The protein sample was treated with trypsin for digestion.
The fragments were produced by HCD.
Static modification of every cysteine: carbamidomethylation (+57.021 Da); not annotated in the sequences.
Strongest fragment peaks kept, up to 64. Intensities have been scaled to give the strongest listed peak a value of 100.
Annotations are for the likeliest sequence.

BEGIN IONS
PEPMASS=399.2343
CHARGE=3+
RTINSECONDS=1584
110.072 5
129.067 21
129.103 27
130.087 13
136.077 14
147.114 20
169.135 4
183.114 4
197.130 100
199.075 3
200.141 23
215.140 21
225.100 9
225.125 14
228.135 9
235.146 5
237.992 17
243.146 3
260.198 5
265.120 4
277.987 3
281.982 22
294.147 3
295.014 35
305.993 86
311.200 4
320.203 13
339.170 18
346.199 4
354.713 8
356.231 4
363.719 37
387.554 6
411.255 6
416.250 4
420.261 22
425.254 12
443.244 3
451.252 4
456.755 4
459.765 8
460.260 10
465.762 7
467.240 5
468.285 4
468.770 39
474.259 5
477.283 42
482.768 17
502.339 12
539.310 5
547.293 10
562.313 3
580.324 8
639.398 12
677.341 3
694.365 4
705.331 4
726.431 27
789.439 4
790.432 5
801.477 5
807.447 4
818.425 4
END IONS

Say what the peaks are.
147.114 y1 +K, 260.198 y2 +I, 502.339 y4 +NK, 639.398 y5 +H, 320.203 y5(2+), 726.431 y6 +S, 363.719 y6(2+), 420.261 y7(2+) +L, 477.283 y8(2+) +N, 129.103 y1-H2O, 130.087 y1-NH3, 354.713 y6-H2O(2+), 411.255 y7-H2O(2+), 468.770 y8-NH3(2+), 225.125 b2-H2O, 339.170 b3-H2O, 215.140 a2, 356.231 internal NKI, 467.240 internal SHNK, 110.072 imm H

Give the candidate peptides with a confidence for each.
EINLSHNKIK
How sure: almost certain, 99%
Next best: none found